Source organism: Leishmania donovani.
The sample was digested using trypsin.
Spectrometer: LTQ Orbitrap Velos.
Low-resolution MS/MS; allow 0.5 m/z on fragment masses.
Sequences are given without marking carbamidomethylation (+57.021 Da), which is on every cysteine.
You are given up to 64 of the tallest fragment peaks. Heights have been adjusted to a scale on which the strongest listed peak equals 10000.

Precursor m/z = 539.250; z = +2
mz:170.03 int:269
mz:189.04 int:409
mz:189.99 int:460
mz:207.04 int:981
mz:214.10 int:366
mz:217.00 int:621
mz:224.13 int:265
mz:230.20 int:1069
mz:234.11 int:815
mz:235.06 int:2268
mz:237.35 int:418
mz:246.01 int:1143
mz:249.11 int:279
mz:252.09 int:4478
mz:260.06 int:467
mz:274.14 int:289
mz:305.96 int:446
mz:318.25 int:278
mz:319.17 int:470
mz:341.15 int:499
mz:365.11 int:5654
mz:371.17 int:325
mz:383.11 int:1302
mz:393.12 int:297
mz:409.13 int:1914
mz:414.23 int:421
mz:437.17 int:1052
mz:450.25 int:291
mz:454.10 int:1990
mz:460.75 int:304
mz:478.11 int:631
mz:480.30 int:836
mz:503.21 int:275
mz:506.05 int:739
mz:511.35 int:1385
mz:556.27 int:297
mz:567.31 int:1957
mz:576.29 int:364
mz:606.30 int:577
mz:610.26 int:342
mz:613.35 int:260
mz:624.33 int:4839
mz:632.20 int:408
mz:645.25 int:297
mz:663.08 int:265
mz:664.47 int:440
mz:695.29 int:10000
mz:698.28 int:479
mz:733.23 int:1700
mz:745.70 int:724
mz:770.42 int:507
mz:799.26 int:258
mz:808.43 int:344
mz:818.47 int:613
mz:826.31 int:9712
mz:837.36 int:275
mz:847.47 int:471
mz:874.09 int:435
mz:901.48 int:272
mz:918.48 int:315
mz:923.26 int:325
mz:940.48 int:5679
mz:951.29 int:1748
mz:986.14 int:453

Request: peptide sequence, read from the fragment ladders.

With a charge of 2+, the precursor at m/z 539.250 amounts to 1076.485 Da as a neutral molecule.

y ladder as read from the C-terminus, with water plus a proton (19.018) as the base:
y ion 189.04: +170.02 = maybe A + V, or G + L/I; order not shown
y ion 246.01: +56.97 = G
y ion 409.13: +163.12 = Y
y ion 480.30: +71.17 = A
y ion 567.31: +87.01 = S
y ion 624.33: +57.02 = G
y ion 695.29: +70.96 = A
y ion 826.31: +131.02 = M
y ion 940.48: +114.17 = N
Last y -> MH+ (whole peptide): 137.01 = H

b ladder, starting at 1.007 for a proton, read from the N-terminus:
b2 252.09: +251.08 = maybe H + N; order not shown
b3 383.11: +131.02 = M
b4 454.10: +70.99 = A
b5 511.35: +57.25 = G

Combined: HNMAGSAYG[170.02 Da]. These steps give only the mass of each gap.

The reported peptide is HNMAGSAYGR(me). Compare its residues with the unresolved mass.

- R(me): calculated 170.117, observed 170.02
Whole peptide: calculated 1076.482 Da, measured 1076.485.

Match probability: 0.90
Fragment annotation: {"189.04": "y1 +R(me)", "246.01": "y2 +G", "409.13": "y3 +Y", "480.30": "y4 +A", "567.31": "y5 +S", "624.33": "y6 +G", "695.29": "y7 +A", "826.31": "y8 +M", "940.48": "y9 +N", "252.09": "b2 +HN", "383.11": "b3 +M", "454.10": "b4 +A", "511.35": "b5 +G", "606.30": "y6-H2O", "808.43": "y8-H2O", "234.11": "b2-H2O", "235.06": "b2-NH3", "365.11": "b3-H2O", "437.17": "b4-NH3", "224.13": "a2"}